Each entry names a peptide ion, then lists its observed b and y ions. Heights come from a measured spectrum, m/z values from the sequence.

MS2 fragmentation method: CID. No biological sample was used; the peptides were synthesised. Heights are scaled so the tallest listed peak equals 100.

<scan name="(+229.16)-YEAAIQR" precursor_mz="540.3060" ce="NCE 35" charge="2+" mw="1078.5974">
<mz_array>175.119 303.178 393.234 416.262 487.299 522.276 558.336 593.313 664.350 687.378 777.434 905.493</mz_array>
<intensity_array>28 4 14 3 11 55 52 21 100 40 83 48</intensity_array>
<ion>"y1" "y2" "b1" "y3" "y4" "b2" "y5" "b3" "b4" "y6" "b5" "b6"</ion>
</scan>

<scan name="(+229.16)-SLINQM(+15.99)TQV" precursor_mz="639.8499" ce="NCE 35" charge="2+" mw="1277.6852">
<mz_array>246.145 317.202 347.193 430.286 494.228 543.370 622.286 657.413 736.329 785.472 849.413 932.507 962.498 1033.555</mz_array>
<intensity_array>10 5 14 14 14 100 81 24 60 26 10 43 2 43</intensity_array>
<ion>"y2" "b1" "y3" "b2" "y4" "b3" "y5" "b4" "y6" "b5" "y7" "b6" "y8" "b7"</ion>
</scan>

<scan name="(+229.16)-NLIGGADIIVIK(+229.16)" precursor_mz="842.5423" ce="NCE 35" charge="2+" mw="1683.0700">
<mz_array>344.213 376.276 457.297 489.360 500.834 529.345 557.855 570.381 588.428 614.397 627.403 670.939 684.424 701.512 755.461 870.488 929.623 983.572 1000.660 1057.682 1096.656 1114.703 1195.725 1227.787 1308.809 1340.871</mz_array>
<intensity_array>34 71 65 38 3 2 3 60 40 37 20 3 17 31 20 70 25 35 11 19 37 100 34 54 35 33</intensity_array>
<ion>"b1" "y1" "b2" "y2" "y7++" "y8++" "y9++" "b3" "y3" "y10++" "b4" "y11++" "b5" "y4" "b6" "b7" "y6" "b8" "y7" "y8" "b9" "y9" "b10" "y10" "b11" "y11"</ion>
</scan>

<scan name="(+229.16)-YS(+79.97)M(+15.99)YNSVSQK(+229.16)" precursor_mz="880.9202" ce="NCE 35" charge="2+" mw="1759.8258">
<mz_array>376.276 393.234 504.334 560.232 591.366 601.308 690.435 707.267 777.467 870.331 891.510 984.374 1054.573 1071.406 1170.474 1201.608 1368.607 1385.565</mz_array>
<intensity_array>43 26 19 21 100 2 21 6 47 9 31 19 48 2 3 44 16 13</intensity_array>
<ion>"y1" "b1" "y2" "b2" "y3" "y8++" "y4" "b3" "y5" "b4" "y6" "b5" "y7" "b6" "b7" "y8" "y9" "b9"</ion>
</scan>

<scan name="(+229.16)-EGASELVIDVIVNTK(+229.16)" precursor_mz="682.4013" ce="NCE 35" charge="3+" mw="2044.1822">
<mz_array>359.213 376.276 402.263 416.234 477.323 487.271 565.853 574.303 591.366 615.387 690.435 703.346 803.519 816.430 843.996 902.587 915.498 1028.583 1143.609 1242.678</mz_array>
<intensity_array>3 100 3 3 37 3 3 44 66 3 47 6 16 12 3 3 22 9 25 12</intensity_array>
<ion>"b1" "y1" "y5++" "b2" "y2" "b3" "y8++" "b4" "y3" "y9++" "y4" "b5" "y5" "b6" "y14++" "y6" "b7" "b8" "b9" "b10"</ion>
</scan>

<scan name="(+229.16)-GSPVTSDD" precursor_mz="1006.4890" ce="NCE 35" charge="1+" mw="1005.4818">
<mz_array>287.192 374.224 437.151 471.276 570.345 633.273 671.393 720.305 758.425 873.452</mz_array>
<intensity_array>1 17 1 1 26 9 19 2 12 100</intensity_array>
<ion>"b1" "b2" "y4" "b3" "b4" "y6" "b5" "y7" "b6" "b7"</ion>
</scan>

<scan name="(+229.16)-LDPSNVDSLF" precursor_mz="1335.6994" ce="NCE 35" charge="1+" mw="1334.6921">
<mz_array>458.281 555.334 642.366 756.409 855.477 878.425 970.504 993.452 1057.536 1170.620</mz_array>
<intensity_array>65 1 4 16 18 14 100 2 29 59</intensity_array>
<ion>"b2" "b3" "b4" "b5" "b6" "y8" "b7" "y9" "b8" "b9"</ion>
</scan>

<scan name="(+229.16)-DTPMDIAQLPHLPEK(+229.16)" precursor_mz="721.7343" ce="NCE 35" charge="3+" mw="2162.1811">
<mz_array>345.197 376.276 426.761 446.245 475.287 505.318 531.829 602.371 631.377 674.338 687.919 715.455 724.874 745.432 781.416 789.365 852.514 859.479 894.464 902.449 910.003 949.567 973.486 1062.651 1101.545 1214.629</mz_array>
<intensity_array>2 12 4 5 22 3 3 100 2 2 14 7 19 1 38 37 6 3 2 9 2 37 8 2 16 30</intensity_array>
<ion>"b1" "y1" "y5++" "b2" "y6++" "y2" "y7++" "y3" "y9++" "b4" "y10++" "y4" "b11++" "y11++" "b12++" "b5" "y5" "y13++" "b14++" "b6" "y14++" "y6" "b7" "y7" "b8" "b9"</ion>
</scan>